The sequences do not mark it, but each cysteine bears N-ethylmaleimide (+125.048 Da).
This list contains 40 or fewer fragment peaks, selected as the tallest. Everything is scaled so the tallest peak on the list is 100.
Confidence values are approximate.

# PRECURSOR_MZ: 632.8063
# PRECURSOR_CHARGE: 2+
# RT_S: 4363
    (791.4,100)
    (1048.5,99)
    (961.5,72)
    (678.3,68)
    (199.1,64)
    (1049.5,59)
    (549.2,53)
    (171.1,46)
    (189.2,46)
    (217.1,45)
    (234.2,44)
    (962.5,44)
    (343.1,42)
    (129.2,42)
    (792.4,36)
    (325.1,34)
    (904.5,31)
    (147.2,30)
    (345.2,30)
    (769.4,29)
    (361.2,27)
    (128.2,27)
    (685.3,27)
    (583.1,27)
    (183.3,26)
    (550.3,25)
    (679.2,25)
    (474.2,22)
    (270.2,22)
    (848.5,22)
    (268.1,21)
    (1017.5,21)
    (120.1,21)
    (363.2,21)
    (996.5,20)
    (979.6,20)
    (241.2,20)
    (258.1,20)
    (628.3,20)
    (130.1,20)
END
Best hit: (ac)-SSSGLLEWESK
Estimated confidence: favoured, 80%
Precursor neutral mass: 1263.598 Da
Marked peaks: y1 +K (147.2), y2 +S (234.2), y3 +E (363.2), y4 +W (549.2), y5 +E (678.3), y6 +L (791.4), y7 +L (904.5), y8 +G (961.5), y9 +S (1048.5), b2 +(ac)-SS (217.1), b4 +SG (361.2), b5 +L (474.2), y1-H2O (129.2), y3-H2O (345.2), b2-H2O (199.1), b4-H2O (343.1), a2 (189.2), y4 13C (550.3), y5 13C (679.2), y6 13C (792.4), y8 13C (962.5), y9 13C (1049.5)

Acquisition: The study's record names Homo sapiens and Mus musculus. Sample conditions: extract: in-gel tryptic digest. The protein sample was treated with trypsin for digestion. For these measurements the instrument was Orbitrap Fusion Lumos and fragmentation was done by HCD. Expect fragment mass errors of up to 0.5 m/z.